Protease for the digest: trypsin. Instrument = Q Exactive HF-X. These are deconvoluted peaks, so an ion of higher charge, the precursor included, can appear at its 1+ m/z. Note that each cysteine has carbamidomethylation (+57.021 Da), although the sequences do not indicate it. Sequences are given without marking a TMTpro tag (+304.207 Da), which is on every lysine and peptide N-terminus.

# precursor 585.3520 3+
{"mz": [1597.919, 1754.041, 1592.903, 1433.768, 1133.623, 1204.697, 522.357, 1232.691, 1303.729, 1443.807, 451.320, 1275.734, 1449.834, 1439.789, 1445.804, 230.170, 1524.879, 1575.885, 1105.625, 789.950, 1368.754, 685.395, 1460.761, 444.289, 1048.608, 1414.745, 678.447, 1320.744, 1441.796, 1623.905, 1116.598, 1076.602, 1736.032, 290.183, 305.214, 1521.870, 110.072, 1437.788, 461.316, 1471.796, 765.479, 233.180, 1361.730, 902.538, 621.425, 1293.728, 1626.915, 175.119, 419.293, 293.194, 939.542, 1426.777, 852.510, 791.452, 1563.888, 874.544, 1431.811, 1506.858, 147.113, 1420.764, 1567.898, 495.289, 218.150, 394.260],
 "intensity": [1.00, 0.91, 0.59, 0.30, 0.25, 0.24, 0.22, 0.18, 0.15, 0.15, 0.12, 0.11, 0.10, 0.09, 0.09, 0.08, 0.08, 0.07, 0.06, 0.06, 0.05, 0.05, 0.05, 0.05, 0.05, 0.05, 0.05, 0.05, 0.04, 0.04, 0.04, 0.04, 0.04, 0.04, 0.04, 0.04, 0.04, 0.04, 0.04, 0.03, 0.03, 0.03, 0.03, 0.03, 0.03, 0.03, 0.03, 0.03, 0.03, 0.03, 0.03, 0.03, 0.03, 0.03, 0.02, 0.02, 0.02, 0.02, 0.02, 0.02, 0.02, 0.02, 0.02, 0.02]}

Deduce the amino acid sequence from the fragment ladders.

At charge 3+, a precursor m/z of 585.3520 gives a neutral mass of 1753.034 Da.

From the C-terminus, the y series, with water plus one proton (19.018) as its origin:
y1 451.320: +432.302 = K(+304.21)
y2 522.357: +71.037 = A
y3 621.425: +99.068 = V
y4 678.447: +57.022 = G
y5 765.479: +87.032 = S
y6 852.510: +87.031 = S
y7 939.542: +87.032 = S
y? 1293.728: +354.186 = an unassigned stretch
The whole peptide (MH+) lies 460.31 above the last y ion, matching R with the terminal +304.21

The b ions, taken from the N-terminus, build up from a proton (1.007):
b1 461.316: +460.309 = R with the terminal +304.21
b? 902.538: +441.222 = an unassigned stretch
b? 1076.602: +174.064 = tentatively S + S
b? 1133.623: +57.021 = G
b? 1232.691: +99.068 = V
b? 1303.729: +71.038 = A
From the last b ion to the whole peptide (MH+, less water): 432.30 = K(+304.21)

The steps fix R[354.186]SSSGVAK, where a mass stands for residues that they leave open.

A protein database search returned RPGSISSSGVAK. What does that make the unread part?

PGSI weighs 354.190, for the gap of 354.186.
Total: 1753.034 Da calculated, 1753.034 Da from the precursor.

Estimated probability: 99%
Assigned peaks:
1754.041 → precursor
1133.623 → b9
1204.697 → a10
522.357 → y2
1232.691 → b10
1303.729 → b11
451.320 → y1
1275.734 → y11-H2O
1105.625 → a9
685.395 → b4-NH3
1048.608 → a8
678.447 → y4
1116.598 → b9-NH3
1076.602 → b8
305.214 → whole tag
461.316 → b1
765.479 → y5
902.538 → b6
621.425 → y3
1293.728 → y11
939.542 → y7
852.510 → y6
874.544 → a6
495.289 → b7^2